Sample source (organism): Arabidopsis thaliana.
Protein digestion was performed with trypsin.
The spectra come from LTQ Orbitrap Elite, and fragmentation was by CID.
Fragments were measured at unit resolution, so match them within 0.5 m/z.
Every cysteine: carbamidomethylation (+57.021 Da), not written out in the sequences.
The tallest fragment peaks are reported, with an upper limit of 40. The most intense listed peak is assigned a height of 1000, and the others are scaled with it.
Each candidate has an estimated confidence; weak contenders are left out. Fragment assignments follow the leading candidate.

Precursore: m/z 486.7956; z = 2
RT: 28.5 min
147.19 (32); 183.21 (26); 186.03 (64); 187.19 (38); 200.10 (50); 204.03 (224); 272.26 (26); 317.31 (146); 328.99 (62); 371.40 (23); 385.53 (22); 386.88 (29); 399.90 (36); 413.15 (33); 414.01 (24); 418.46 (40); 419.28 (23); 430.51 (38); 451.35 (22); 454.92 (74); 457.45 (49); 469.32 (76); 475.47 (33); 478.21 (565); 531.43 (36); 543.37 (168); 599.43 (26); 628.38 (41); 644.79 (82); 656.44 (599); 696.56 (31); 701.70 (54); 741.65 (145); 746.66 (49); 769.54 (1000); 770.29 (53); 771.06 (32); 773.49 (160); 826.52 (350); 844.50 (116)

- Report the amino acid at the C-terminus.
  Lysine (K).

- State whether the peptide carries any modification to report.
  No reportable modification.

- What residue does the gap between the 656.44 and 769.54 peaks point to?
  The gap equals 113.10 and corresponds to leucine or isoleucine (L/I), which has a residue mass of 113.08.

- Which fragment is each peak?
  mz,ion
147.19,y1
204.03,y2
317.31,y3
478.21,precursor-18^2
543.37,b5 or y5
656.44,b6
701.70,y7
741.65,a7
769.54,b7
826.52,b8

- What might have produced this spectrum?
  RDASLLIGK, probability 99%

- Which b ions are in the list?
  b6, b7 and b8.

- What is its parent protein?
  Bifunctional L-3-cyanoalanine synthase/cysteine synthase C1, mitochondrial (CYSC1, Q9S757), residues 51 to 59; number of other genes with the same peptide: 1.

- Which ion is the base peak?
  m/z: 769.54 | Ion: b7 | Description: the first 7 residues (RDASLLI), charge 1+

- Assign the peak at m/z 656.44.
  The peak at m/z 656.44 belongs to b6, i.e. the first 6 residues (RDASLL), charge 1+.